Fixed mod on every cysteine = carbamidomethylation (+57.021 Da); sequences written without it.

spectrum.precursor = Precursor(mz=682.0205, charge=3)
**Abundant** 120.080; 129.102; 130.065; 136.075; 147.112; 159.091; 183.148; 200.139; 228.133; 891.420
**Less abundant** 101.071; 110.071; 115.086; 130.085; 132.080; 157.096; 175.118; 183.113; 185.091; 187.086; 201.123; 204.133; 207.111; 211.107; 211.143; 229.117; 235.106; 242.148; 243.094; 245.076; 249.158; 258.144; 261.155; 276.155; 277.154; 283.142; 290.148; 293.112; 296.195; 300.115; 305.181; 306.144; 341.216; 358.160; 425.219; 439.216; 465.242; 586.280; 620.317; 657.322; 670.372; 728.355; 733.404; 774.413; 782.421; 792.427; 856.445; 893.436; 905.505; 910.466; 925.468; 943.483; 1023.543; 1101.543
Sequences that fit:
  AKLDELWSPIYAAFYEK | 99%
Elemental formula: C99H142N20O27
Calculated monoisotopic mass: 2043.0353 Da
Backbone bonds with an ion: 11 of 16
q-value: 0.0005
Interpreted peaks: y1 = 147.112, y2 = 276.155, y3 = 439.216, y4 = 586.280, y5 = 657.322, y6 = 728.355, y7 = 891.420, y9 = 1101.543, b2 = 200.139, b6 = 670.372, b7 = 856.445, b8 = 943.483, y1-H2O = 129.102, y1-NH3 = 130.085, y2-H2O = 258.144, y3-H2O^2 = 211.107, b2-NH3 = 183.113, b3-NH3 = 296.195, b8-H2O = 925.468, internal SP-CO = 157.096, internal PI-CO = 183.148, internal SP = 185.091, internal LD-CO = 201.123, internal YA-CO = 207.111, internal PI = 211.143, internal LD = 229.117, internal YA = 235.106, internal DE = 245.076, internal IY-CO = 249.158, internal IY = 277.154, internal AAF = 290.148, internal YE = 293.112, internal YAA = 306.144, internal LDE = 358.160, F immonium = 120.080, Y immonium = 136.075, W immonium = 159.091

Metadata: enzyme=trypsin. Peptides were fragmented with HCD and the spectra were recorded on Q Exactive.